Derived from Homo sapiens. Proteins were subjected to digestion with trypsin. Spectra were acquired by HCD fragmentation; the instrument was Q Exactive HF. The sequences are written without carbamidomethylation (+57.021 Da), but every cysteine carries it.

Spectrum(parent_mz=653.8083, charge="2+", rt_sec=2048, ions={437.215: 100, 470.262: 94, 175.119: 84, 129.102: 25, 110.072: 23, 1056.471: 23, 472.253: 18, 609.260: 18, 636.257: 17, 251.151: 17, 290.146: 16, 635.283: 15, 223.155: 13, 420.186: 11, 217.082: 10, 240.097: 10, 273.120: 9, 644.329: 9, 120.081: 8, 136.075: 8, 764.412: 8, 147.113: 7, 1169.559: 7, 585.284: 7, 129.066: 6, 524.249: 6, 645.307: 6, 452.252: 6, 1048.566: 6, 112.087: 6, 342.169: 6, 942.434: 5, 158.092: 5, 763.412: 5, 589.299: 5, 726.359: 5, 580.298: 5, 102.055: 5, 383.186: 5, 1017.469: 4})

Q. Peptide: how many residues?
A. Residues: 11.

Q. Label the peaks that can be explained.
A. 102.055 -> imm(E) | 110.072 -> imm(H) | 112.087 -> imm(R-NH3) | 158.092 -> y1-NH3 | 175.119 -> y1 | 223.155 -> a2 | 251.151 -> b2 | 273.120 -> y2-NH3 | 290.146 -> y2 | 437.215 -> internal HALD | 585.284 -> y10²⁺ | 589.299 -> y5 | 645.307 -> prec-NH3²⁺ | 726.359 -> y6 | 942.434 -> y8 | 1017.469 -> b9 | 1056.471 -> y9 | 1169.559 -> y10

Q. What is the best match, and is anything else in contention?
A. HLNSEHALDDR - secure, 99%

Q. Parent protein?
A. Forkhead box protein P1 (FOXP1, Q9H334), residues 326 to 336.

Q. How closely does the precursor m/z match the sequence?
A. The m/z calculates to 653.8104, so the error is -3.2 ppm.